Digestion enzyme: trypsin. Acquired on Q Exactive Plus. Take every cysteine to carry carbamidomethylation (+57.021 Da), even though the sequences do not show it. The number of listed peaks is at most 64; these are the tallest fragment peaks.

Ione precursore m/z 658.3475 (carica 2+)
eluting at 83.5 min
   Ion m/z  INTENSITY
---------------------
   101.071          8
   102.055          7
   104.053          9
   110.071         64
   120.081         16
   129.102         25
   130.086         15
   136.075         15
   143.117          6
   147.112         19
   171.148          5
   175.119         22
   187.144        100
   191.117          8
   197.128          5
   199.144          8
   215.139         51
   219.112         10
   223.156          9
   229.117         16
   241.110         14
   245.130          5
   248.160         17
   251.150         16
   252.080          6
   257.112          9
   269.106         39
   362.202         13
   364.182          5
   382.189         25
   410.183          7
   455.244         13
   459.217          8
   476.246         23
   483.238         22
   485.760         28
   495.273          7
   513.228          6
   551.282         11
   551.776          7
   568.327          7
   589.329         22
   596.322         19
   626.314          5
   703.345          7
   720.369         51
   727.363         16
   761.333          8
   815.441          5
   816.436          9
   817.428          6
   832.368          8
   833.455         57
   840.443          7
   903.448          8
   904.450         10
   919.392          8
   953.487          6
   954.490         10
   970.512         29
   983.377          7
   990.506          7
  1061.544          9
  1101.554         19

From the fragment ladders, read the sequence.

Neutral precursor mass: 1314.680 Da, from m/z 658.3475 at charge 2+.

Take water plus a proton (19.018) as the start and read the y series from the C-terminus:
y1 147.112: +128.094 = K
y2 248.160: +101.048 = T
y3 362.202: +114.042 = N
y4 476.246: +114.044 = N
y5 589.329: +113.083 = L/I
y6 720.369: +131.040 = M
y7 833.455: +113.086 = L/I
y8 970.512: +137.057 = H
y9 1101.554: +131.042 = M
Subtract the last y ion from the whole peptide (MH+): 214.13 = a mass that would fit L/I + T

b ladder, read from the N-terminal end, beginning with a proton (1.007):
b2 215.139: +214.132 = a mass that would fit L/I + T
b4 483.238: +268.099 = a mass that would fit H + M
b5 596.322: +113.084 = L/I
b6 727.363: +131.041 = M
b7 840.443: +113.080 = L/I
b8 954.490: +114.047 = N
Delta (MH+ - H2O - last b): 343.19 = a gap (residues unknown)

Together the steps give <214.132>MHLMLNNTK, with each open stretch written as its mass. L is written for L/I.

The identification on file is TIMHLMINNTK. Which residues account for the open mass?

Gap 214.132 -> TI (214.132)
Peptide mass: 1314.679 Da (calculated).

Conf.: confident
Labelled peaks: 147.112 [y1], 248.160 [y2], 362.202 [y3], 476.246 [y4], 589.329 [y5], 720.369 [y6], 833.455 [y7], 970.512 [y8], 485.760 [y8++], 1101.554 [y9], 551.282 [y9++], 215.139 [b2], 483.238 [b4], 596.322 [b5], 727.363 [b6], 364.182 [b6++], 840.443 [b7], 954.490 [b8], 129.102 [y1-H2O], 130.086 [y1-NH3], 459.217 [y4-NH3], 703.345 [y6-NH3], 815.441 [y7-H2O], 953.487 [y8-NH3], 197.128 [b2-H2O], 187.144 [a2], 455.244 [a4], 568.327 [a5], 223.156 [HL-CO internal], 241.110 [MH-CO internal], 245.130 [IM internal], 251.150 [HL internal], 269.106 [MH internal], 382.189 [IMH internal], 495.273 [IMHL internal], 513.228 [MHLM internal], 104.053 [immonium M], 110.071 [immonium H]